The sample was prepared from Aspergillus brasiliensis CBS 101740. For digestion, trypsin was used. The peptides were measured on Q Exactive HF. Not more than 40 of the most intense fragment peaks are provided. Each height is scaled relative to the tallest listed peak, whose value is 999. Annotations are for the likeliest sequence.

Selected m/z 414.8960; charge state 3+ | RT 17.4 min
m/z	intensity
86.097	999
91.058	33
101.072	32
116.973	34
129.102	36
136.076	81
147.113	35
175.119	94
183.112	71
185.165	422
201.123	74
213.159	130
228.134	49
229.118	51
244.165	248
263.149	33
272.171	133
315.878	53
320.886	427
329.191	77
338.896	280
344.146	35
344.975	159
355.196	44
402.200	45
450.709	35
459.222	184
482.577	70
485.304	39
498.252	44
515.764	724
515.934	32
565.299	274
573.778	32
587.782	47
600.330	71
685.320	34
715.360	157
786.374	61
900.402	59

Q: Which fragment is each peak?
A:
imm(L/I) 86.097
y9^2 515.764
a2 185.165
y10^2 565.299
y8^2 459.222
b2 213.159
y1 175.119
y3 329.191
y7-NH3 786.374
y8-NH3 900.402
IN internal 228.134
y7^2 402.200
y8-NH3^2 450.709
y6-NH3 685.320

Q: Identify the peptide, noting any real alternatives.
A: IVINTGC(cam)RPGR
Confidence: firm, 99%

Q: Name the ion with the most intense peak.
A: Peak at m/z 86.097, assigned imm(L/I): the immonium ion of leucine or isoleucine.

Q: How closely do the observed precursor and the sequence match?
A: The calculated m/z equals 414.8960; accordingly, the error equals -0.1 ppm.